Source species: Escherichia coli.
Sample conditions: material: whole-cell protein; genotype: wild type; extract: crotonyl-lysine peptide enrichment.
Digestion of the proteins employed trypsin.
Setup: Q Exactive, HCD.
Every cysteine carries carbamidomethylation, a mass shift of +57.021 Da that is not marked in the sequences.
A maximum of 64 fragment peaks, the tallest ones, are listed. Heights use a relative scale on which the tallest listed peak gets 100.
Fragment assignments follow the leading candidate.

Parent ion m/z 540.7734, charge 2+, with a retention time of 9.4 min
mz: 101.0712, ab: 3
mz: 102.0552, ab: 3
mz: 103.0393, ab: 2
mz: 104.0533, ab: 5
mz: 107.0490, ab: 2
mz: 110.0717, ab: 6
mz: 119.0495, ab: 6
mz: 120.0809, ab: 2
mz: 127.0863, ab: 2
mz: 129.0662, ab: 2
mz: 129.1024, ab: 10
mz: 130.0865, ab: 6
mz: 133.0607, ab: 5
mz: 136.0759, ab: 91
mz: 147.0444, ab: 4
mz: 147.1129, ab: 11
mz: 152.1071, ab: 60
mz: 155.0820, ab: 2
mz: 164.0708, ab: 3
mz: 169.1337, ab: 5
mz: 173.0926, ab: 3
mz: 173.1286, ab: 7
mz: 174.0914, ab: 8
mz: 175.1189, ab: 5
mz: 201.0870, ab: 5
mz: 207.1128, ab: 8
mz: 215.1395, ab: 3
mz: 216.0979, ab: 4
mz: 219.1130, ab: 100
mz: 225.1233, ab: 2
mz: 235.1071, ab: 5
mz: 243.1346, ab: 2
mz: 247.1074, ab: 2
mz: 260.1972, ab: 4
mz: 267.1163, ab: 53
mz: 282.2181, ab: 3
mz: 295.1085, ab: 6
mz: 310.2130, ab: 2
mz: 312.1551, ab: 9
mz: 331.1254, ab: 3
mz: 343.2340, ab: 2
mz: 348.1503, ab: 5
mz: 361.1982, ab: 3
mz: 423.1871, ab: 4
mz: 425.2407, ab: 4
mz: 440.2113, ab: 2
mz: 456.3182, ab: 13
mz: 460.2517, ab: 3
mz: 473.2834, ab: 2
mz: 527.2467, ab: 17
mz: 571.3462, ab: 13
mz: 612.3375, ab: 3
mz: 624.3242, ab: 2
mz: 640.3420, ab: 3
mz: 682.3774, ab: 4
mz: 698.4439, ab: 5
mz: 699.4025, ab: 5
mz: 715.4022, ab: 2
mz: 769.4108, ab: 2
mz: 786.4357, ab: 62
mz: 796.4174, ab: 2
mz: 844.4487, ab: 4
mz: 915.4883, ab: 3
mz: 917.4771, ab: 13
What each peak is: Imm-Y at 136.0759 | y(6) at 786.4357 | a(2) at 267.1163 | internal SQDK(cr) at 527.2467 | y(3) at 456.3182 | y(7) at 917.4771 | y(4) at 571.3462 | y(1) at 147.1129 | y(1)-H2O at 129.1024 | internal DK(cr) at 312.1551 | y(1)-NH3 at 130.0865 | b(2) at 295.1085 | Imm-M at 104.0533 | y(5) at 699.4025 | y(5)-NH3 at 682.3774 | y(2) at 260.1972 | internal DK(cr)I at 425.2407 | internal SQ at 216.0979 | Imm-Q at 101.0712 | internal K(cr)I-CO at 282.2181 | internal SQD at 331.1254 | internal QDK(cr) at 440.2113 | y(6)-NH3 at 769.4108 | internal K(cr)I at 310.2130
Sequence: YMSQDK(cr)IK
P(correct): 99%
Molecular formula: C48H77N11O15S
Calculated mass: 1079.5321 Da
Bonds covered: 7 of 7
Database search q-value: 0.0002
Organism: Escherichia coli
Precursor neutral mass: 1079.532 Da
Residues the ladder does not order: none